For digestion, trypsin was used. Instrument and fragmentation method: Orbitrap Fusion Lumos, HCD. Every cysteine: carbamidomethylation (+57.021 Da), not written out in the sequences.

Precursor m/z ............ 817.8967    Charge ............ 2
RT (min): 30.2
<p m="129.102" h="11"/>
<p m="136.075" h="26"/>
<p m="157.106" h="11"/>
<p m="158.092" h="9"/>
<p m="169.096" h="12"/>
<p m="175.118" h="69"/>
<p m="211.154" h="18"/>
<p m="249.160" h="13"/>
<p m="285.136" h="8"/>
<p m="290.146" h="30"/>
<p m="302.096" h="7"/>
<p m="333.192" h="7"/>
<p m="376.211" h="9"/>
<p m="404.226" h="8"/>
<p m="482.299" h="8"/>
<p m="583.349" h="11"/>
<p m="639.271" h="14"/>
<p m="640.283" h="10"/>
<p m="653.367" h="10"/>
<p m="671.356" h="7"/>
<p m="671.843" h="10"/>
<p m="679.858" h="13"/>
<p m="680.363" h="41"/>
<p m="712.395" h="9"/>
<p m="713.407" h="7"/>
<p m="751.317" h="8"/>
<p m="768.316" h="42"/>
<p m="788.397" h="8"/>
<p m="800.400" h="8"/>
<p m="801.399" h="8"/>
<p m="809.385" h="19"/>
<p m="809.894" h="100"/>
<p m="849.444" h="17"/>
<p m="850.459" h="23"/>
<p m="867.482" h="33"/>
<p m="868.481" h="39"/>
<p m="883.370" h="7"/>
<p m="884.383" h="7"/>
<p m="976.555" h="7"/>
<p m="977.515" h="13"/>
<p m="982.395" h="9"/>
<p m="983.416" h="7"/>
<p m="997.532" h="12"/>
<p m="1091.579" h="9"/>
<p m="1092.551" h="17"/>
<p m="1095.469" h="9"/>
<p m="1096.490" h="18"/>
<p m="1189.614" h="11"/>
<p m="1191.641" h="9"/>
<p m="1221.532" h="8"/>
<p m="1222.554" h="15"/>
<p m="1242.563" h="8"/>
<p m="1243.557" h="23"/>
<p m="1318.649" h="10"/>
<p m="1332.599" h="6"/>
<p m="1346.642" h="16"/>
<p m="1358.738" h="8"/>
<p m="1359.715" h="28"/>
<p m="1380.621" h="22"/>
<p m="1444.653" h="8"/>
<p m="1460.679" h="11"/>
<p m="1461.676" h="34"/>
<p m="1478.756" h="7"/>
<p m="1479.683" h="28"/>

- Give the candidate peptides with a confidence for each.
  RVHFLVDEGYEDR
ID confidence: 99%
Runners-up: -

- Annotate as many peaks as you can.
  175.118 y1 | 290.146 y2 | 639.271 y5 | 768.316 y6 | 1242.563 y10 | 867.482 b7 | 1460.679 b12 | 157.106 y1-H2O | 158.092 y1-NH3 | 1461.676 y12-NH3 | 376.211 b3-NH3 | 850.459 b7-NH3 | 809.385 precursor-NH3++ | 302.096 int DEG | 136.075 immonium Y

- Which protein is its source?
  N-acetyltaurine hydrolase (Pter, Q60866), residues 280 to 292.